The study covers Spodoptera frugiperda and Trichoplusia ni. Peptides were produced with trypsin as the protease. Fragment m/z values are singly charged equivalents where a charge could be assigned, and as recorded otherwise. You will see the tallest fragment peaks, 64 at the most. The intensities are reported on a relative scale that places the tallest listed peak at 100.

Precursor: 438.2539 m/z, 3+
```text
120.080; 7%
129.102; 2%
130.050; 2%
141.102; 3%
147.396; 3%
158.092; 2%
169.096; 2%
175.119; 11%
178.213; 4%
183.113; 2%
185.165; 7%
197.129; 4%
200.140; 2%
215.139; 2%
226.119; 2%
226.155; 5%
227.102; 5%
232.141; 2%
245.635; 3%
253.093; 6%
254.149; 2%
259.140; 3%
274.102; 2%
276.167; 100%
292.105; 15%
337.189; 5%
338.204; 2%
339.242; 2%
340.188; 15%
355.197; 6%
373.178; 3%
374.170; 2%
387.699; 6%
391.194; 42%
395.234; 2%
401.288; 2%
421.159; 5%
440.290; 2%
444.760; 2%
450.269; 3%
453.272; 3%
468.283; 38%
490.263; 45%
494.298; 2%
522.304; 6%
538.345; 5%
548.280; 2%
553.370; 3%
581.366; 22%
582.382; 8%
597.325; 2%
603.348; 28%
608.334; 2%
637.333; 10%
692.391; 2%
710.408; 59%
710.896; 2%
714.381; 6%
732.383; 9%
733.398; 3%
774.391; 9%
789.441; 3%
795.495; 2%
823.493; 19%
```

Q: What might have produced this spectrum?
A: KPELIEIVDTR (confident)

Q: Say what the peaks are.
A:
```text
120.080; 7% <n/a>
129.102; 2% <n/a>
130.050; 2% <n/a>
141.102; 3% <n/a>
147.396; 3% <n/a>
158.092; 2% <y1-NH3>
169.096; 2% <b3-H2O²⁺>
175.119; 11% <y1>
178.213; 4% <n/a>
183.113; 2% <n/a>
185.165; 7% <n/a>
197.129; 4% <n/a>
200.140; 2% <n/a>
215.139; 2% <n/a>
226.119; 2% <n/a>
226.155; 5% <b2>
227.102; 5% <internal PE>
232.141; 2% <n/a>
245.635; 3% <y4²⁺>
253.093; 6% <n/a>
254.149; 2% <n/a>
259.140; 3% <y2-NH3>
274.102; 2% <n/a>
276.167; 100% <y2>
292.105; 15% <n/a>
337.189; 5% <b3-H2O>
338.204; 2% <n/a>
339.242; 2% <n/a>
340.188; 15% <internal PEL>
355.197; 6% <b3>
373.178; 3% <y3-H2O>
374.170; 2% <y3-NH3>
387.699; 6% <n/a>
391.194; 42% <y3>
395.234; 2% <n/a>
401.288; 2% <n/a>
421.159; 5% <n/a>
440.290; 2% <a4>
444.760; 2% <n/a>
450.269; 3% <b4-H2O>
453.272; 3% <b8-NH3²⁺>
468.283; 38% <b4>
490.263; 45% <y4>
494.298; 2% <n/a>
522.304; 6% <n/a>
538.345; 5% <n/a>
548.280; 2% <n/a>
553.370; 3% <a5>
581.366; 22% <b5>
582.382; 8% <n/a>
597.325; 2% <n/a>
603.348; 28% <y5>
608.334; 2% <n/a>
637.333; 10% <n/a>
692.391; 2% <b6-H2O>
710.408; 59% <b6>
710.896; 2% <n/a>
714.381; 6% <y6-H2O>
732.383; 9% <y6>
733.398; 3% <n/a>
774.391; 9% <n/a>
789.441; 3% <n/a>
795.495; 2% <a7>
823.493; 19% <b7>
```

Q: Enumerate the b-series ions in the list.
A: b2, b3, b4, b5, b6 and b7.

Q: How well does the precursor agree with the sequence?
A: A theoretical m/z of 438.2539 puts the error at 0.0 ppm.

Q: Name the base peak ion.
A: The ion y2 accounts for m/z 276.167: the last 2 residues (TR), charge 1+.

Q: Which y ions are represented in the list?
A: y1, y2, y3, y4, y5 and y6.